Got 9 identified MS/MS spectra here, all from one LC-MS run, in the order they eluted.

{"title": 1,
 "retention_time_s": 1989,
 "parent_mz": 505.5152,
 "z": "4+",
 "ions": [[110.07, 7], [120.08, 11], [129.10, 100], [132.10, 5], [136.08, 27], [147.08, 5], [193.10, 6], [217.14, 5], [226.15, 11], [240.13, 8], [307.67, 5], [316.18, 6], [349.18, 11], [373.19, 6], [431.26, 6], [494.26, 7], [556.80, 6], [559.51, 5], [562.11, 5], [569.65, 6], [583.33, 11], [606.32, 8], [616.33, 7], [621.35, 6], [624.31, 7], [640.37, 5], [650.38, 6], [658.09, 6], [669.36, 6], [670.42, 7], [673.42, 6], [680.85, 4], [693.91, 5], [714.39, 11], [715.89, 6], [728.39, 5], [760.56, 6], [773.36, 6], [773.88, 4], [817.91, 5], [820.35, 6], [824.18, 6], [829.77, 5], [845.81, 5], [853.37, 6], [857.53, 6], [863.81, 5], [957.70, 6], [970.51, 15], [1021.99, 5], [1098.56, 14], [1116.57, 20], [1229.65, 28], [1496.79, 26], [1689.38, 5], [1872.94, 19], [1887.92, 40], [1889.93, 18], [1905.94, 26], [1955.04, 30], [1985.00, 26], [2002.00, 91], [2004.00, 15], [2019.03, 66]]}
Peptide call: KEKSWMLEKDHLM(ox)SKI
Confidence: strong, 90%
Other candidates: none close
Precursor mass error: -0.6 ppm
Neutral mass: 2018.032 Da
Fragment ions:
| m/z | ion |
|---|---|
| 2019.03 | precursor+ |
| 1887.92 | b15+ |
| 1229.65 | y10+ |
| 1116.57 | y9+ |
| 1872.94 | y15-H2O+ |
| 970.51 | y8-NH3+ |
| 1098.56 | y9-H2O+ |
| 240.13 | b2-H2O+ |
| 606.32 | y10-H2O++ |
| 110.07 | immonium H |
| 494.26 | y4+ |
| 773.36 | b6-NH3+ |
| 132.10 | y1+ |
| 680.85 | y11++ |
| 773.88 | y12++ |

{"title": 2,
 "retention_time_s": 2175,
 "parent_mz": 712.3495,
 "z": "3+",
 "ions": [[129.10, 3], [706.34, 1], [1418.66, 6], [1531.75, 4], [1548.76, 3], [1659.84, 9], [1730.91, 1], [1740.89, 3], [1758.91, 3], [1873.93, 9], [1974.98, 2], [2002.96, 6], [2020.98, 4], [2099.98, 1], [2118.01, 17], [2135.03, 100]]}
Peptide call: EEQERFIRQSDLKVDEN
Confidence: strong, 90%
Other candidates: none close
Precursor mass error: -1.1 ppm
Neutral mass: 2134.027 Da
Fragment ions:
| m/z | ion |
|---|---|
| 2135.03 | precursor+ |
| 1873.93 | b15+ |
| 1659.84 | b13+ |
| 1418.66 | b11+ |
| 2002.96 | b16+ |
| 1531.75 | b12+ |
| 1758.91 | b14+ |
| 1740.89 | b14-H2O+ |
| 1974.98 | a16+ |
| 706.34 | precursor-H2O+++ |
| 1730.91 | a14+ |

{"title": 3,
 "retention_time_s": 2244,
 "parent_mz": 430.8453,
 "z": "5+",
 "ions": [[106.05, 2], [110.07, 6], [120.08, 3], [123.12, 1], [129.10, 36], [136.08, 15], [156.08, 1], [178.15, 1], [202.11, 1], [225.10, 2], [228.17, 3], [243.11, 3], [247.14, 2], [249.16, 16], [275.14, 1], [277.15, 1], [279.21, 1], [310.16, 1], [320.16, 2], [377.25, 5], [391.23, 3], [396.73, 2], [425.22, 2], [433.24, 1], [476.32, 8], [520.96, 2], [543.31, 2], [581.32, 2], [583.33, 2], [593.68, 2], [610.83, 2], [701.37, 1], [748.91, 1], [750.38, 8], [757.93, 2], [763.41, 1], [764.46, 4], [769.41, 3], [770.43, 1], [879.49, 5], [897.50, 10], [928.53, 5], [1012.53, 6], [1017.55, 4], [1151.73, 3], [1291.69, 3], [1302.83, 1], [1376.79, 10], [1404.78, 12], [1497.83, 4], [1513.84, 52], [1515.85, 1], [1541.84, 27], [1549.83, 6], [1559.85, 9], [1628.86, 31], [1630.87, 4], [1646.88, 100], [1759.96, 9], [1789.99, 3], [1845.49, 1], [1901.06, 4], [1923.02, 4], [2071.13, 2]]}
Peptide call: VKYIPNRGPLDKWRALHS
Confidence: very strong, 99%
Other candidates: none close
Precursor mass error: -0.4 ppm
Neutral mass: 2149.190 Da
Fragment ions:
| m/z | ion |
|---|---|
| 1646.88 | y14+ |
| 1628.86 | y14-H2O+ |
| 249.16 | internal YI-CO |
| 136.08 | immonium Y |
| 897.50 | y7+ |
| 1759.96 | y15+ |
| 110.07 | immonium H |
| 1012.53 | y8+ |
| 1549.83 | y13+ |
| 928.53 | b8+ |
| 879.49 | y7-H2O+ |
| 1017.55 | y17-NH3++ |
| 1923.02 | y16+ |
| 228.17 | b2+ |
| 243.11 | y2+ |
| 769.41 | y6+ |
| 391.23 | b3+ |
| 106.05 | y1+ |
| 425.22 | internal PNRG |
| 583.33 | y5+ |
| 225.10 | y2-H2O+ |
| 277.15 | internal YI |

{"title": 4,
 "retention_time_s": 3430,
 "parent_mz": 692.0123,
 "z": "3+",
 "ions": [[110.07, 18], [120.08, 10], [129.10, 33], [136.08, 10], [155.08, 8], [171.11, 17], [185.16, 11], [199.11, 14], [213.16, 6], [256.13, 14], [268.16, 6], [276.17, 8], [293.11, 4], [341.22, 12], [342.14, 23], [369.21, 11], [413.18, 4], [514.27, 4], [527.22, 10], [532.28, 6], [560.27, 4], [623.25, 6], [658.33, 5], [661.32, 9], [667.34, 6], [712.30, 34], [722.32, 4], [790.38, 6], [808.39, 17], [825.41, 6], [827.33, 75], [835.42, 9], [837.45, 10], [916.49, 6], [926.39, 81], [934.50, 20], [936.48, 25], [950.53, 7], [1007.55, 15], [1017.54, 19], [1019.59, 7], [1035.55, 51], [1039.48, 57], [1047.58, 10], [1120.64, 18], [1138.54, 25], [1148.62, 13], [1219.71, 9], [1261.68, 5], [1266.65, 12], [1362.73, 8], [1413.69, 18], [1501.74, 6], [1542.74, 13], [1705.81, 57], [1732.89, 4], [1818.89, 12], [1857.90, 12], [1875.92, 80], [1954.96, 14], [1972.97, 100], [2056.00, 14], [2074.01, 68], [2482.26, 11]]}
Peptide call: TPGLYEFKVIVDGQNAHGE
Confidence: very strong, 99%
Other candidates: none close
Precursor mass error: -0.8 ppm
Neutral mass: 2073.015 Da
Fragment ions:
| m/z | ion |
|---|---|
| 1972.97 | y18+ |
| 926.39 | y9+ |
| 1875.92 | y17+ |
| 827.33 | y8+ |
| 2074.01 | precursor+ |
| 1039.48 | y10+ |
| 1705.81 | y15+ |
| 1035.55 | b9+ |
| 712.30 | y7+ |
| 936.48 | b8+ |
| 1138.54 | y11+ |
| 342.14 | y3+ |
| 1017.54 | b9-H2O+ |
| 110.07 | immonium H |
| 1120.64 | a10+ |
| 808.39 | b7+ |
| 171.11 | a2+ |
| 1007.55 | a9+ |
| 1954.96 | y18-H2O+ |
| 256.13 | b3+ |
| 199.11 | b2+ |
| 1148.62 | b10+ |
| 1542.74 | y14+ |
| 341.22 | a4+ |
| 1266.65 | y12+ |
| 1857.90 | y17-H2O+ |
| 1818.89 | y16+ |
| 185.16 | internal VI-CO |
| 369.21 | b4+ |
| 527.22 | y5+ |
| 120.08 | immonium F |
| 136.08 | immonium Y |
| 661.32 | b6+ |
| 276.17 | internal FK |
| 155.08 | internal PG |
| 1362.73 | b12+ |
| 268.16 | internal PGL |
| 213.16 | internal VI |
| 532.28 | b5+ |
| 790.38 | b7-H2O+ |
| 658.33 | y18+++ |
| 560.27 | internal PGLYE |
| 413.18 | y4+ |
| 514.27 | b5-H2O+ |
| 1732.89 | b16+ |
| 293.11 | internal YE |

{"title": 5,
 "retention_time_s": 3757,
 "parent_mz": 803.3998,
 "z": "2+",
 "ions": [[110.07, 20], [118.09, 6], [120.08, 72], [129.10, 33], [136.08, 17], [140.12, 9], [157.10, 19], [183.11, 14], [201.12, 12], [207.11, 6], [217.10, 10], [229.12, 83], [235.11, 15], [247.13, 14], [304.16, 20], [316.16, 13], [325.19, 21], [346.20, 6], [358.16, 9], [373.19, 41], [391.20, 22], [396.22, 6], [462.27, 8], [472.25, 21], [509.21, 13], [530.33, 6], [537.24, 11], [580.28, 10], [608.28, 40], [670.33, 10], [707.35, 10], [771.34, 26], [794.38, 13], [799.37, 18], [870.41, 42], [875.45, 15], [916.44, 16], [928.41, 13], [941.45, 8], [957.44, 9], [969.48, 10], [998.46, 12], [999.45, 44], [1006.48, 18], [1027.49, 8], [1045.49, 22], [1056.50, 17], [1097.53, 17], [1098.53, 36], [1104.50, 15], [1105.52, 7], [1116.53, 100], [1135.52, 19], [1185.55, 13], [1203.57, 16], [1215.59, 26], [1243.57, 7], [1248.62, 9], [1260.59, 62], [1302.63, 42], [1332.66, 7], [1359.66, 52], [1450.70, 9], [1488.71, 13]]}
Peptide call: GVFSVAENGHVYVEV
Confidence: very strong, 99%
Other candidates: none close
Precursor mass error: +1.0 ppm
Neutral mass: 1604.785 Da
Fragment ions:
| m/z | ion |
|---|---|
| 1116.53 | y10+ |
| 229.12 | y2-H2O+ |
| 120.08 | immonium F |
| 1260.59 | b12+ |
| 1359.66 | b13+ |
| 1302.63 | y12+ |
| 373.19 | b4-H2O+ |
| 1098.53 | y10-H2O+ |
| 129.10 | a2+ |
| 1215.59 | y11+ |
| 1045.49 | y9+ |
| 391.20 | b4+ |
| 472.25 | b5-H2O+ |
| 110.07 | immonium H |
| 304.16 | b3+ |
| 157.10 | b2+ |
| 136.08 | immonium Y |
| 1097.53 | b11+ |
| 916.44 | y8+ |
| 235.11 | internal FS |
| 247.13 | y2+ |
| 1488.71 | b14+ |
| 998.46 | b10+ |
| 217.10 | internal FS-H2O |
| 1243.57 | b12-NH3+ |
| 207.11 | internal FS-CO |
| 118.09 | y1+ |
| 346.20 | y3+ |
Likely interfering peptide: VEELEMTEDIRLE, 2+, precursor 803.39. Ions: b3+ 358.16, y4+ 530.33, y7+ 875.45, y8+ 1006.48, y9+ 1135.52

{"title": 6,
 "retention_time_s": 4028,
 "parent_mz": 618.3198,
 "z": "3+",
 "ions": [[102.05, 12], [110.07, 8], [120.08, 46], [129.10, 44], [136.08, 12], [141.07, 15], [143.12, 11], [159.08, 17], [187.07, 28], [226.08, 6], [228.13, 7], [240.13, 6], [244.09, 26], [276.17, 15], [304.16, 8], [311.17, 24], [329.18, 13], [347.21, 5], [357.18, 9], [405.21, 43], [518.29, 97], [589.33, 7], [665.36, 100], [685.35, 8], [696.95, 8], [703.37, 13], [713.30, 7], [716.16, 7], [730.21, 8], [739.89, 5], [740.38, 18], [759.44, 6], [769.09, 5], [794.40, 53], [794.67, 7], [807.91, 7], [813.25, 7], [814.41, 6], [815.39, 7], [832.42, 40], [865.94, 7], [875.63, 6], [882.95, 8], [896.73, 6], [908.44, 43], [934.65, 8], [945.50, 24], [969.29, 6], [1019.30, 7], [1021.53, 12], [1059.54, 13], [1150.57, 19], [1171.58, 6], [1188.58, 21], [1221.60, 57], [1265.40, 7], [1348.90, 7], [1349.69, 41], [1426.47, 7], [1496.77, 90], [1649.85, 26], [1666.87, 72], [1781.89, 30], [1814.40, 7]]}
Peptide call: ADGIFKAELNEFLTRE
Confidence: very strong, 99%
Other candidates: none close
Precursor mass error: +0.5 ppm
Neutral mass: 1851.938 Da
Fragment ions:
| m/z | ion |
|---|---|
| 665.36 | y5+ |
| 518.29 | y4+ |
| 1496.77 | y12+ |
| 1666.87 | y14+ |
| 1221.60 | y10+ |
| 794.40 | y6+ |
| 120.08 | immonium F |
| 405.21 | y3+ |
| 908.44 | y7+ |
| 1349.69 | y11+ |
| 832.42 | b8+ |
| 1781.89 | y15+ |
| 187.07 | b2+ |
| 1649.85 | y14-NH3+ |
| 244.09 | b3+ |
| 945.50 | b9+ |
| 1188.58 | b11+ |
| 1150.57 | y9+ |
| 740.38 | y12-NH3++ |
| 159.08 | a2+ |
| 276.17 | internal FK |
| 329.18 | a4+ |
| 703.37 | b7+ |
| 1059.54 | b10+ |
| 102.05 | immonium E |
| 1021.53 | y8+ |
| 357.18 | b4+ |
| 304.16 | y2+ |
| 882.95 | y15-NH3++ |
| 815.39 | b8-NH3+ |
| 228.13 | internal LN |
| 226.08 | b3-H2O+ |
| 814.41 | b8-H2O+ |
| 347.21 | internal FKA |
| 739.89 | y12-H2O++ |

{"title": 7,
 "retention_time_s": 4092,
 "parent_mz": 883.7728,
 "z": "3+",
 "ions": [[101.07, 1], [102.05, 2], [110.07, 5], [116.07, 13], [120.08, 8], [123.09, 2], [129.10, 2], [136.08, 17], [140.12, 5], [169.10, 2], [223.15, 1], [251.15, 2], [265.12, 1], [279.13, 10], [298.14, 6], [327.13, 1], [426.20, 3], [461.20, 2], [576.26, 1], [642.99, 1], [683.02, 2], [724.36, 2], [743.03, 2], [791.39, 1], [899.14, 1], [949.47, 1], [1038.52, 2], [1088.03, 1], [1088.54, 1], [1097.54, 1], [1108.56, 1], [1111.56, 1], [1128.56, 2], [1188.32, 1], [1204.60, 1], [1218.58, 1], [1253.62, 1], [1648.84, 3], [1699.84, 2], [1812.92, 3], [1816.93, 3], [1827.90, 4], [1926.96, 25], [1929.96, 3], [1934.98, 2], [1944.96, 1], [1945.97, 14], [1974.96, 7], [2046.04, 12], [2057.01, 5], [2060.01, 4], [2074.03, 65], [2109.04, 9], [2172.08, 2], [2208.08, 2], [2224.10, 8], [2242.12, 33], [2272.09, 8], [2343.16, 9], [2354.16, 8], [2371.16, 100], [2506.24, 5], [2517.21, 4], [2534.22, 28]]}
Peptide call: VPDNPPYDKGAFRIEINFPAEYP
Confidence: strong, 90%
Other candidates: none close
Precursor mass error: +2.1 ppm
Neutral mass: 2648.297 Da
Fragment ions:
| m/z | ion |
|---|---|
| 2371.16 | b21+ |
| 2074.03 | b18+ |
| 2242.12 | b20+ |
| 2534.22 | b22+ |
| 1926.96 | b17+ |
| 136.08 | immonium Y |
| 116.07 | y1+ |
| 2046.04 | a18+ |
| 279.13 | y2+ |
| 2343.16 | a21+ |
| 2109.04 | y18-H2O+ |
| 120.08 | immonium F |
| 2224.10 | y19+ |
| 298.14 | internal PAE |
| 2506.24 | a22+ |
| 2057.01 | b18-NH3+ |
| 2517.21 | b22-NH3+ |
| 1812.92 | b16+ |
| 426.20 | b4+ |
| 1699.84 | b15+ |
| 461.20 | y4-H2O+ |
| 169.10 | internal PA |
| 102.05 | immonium E |
| 1218.58 | y21-NH3++ |
| 327.13 | internal PDN |
| 576.26 | y5+ |

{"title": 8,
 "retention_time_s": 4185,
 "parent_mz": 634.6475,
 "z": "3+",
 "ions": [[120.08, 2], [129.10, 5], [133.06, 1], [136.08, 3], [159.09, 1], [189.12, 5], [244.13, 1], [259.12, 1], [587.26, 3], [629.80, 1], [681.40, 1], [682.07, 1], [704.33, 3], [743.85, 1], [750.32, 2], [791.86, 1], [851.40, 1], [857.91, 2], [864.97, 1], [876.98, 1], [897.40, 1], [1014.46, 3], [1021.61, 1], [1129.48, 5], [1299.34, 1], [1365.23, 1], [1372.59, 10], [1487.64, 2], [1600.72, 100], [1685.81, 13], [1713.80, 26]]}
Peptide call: LDDKDYFLFRDGDILG
Confidence: strong, 90%
Other candidates: none close
Precursor mass error: -0.0 ppm
Neutral mass: 1900.921 Da
Fragment ions:
| m/z | ion |
|---|---|
| 1600.72 | b13+ |
| 1713.80 | b14+ |
| 1685.81 | a14+ |
| 189.12 | y2+ |
| 136.08 | immonium Y |
| 587.26 | b5+ |
| 120.08 | immonium F |
| 750.32 | b6+ |
| 791.86 | b13-H2O++ |
| 244.13 | internal DK |

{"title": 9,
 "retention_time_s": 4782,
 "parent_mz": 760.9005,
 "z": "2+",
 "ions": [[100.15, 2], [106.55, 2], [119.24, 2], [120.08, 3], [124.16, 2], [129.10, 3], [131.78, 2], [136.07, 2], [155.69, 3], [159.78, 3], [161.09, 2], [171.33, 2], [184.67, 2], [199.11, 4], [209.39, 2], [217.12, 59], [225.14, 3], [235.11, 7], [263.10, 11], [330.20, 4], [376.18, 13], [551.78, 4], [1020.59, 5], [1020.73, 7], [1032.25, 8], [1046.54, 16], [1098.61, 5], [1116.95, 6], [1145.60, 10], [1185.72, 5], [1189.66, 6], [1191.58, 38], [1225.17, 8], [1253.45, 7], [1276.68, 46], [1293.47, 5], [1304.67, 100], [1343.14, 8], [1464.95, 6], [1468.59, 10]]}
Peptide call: DFIVWMRTAALPT
Confidence: strong, 90%
Other candidates: none close
Precursor mass error: +0.5 ppm
Neutral mass: 1519.786 Da
Fragment ions:
| m/z | ion |
|---|---|
| 1304.67 | b11+ |
| 217.12 | y2+ |
| 1276.68 | a11+ |
| 1191.58 | b10+ |
| 1046.54 | y9+ |
| 376.18 | b3+ |
| 263.10 | b2+ |
| 1145.60 | y10+ |
| 235.11 | a2+ |
| 330.20 | y3+ |
| 199.11 | y2-H2O+ |
| 551.78 | b9-H2O++ |
| 120.08 | immonium F |

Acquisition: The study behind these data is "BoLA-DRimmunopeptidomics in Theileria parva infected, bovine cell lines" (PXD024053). Species sampled: Bos taurus. Immunopeptidomics of Theileria parva-infected bovine lymphocyte cell lines with defined BoLA genotypes, to identify parasite peptides presented by BoLA-I and BoLA-DR as candidate T-cell antigens. These runs hold BoLA-DR (ILA-21) eluted peptides from individual cell lines, split into pooled odd and even HPLC fractions. Proteolytic digestion was not part of the sample preparation.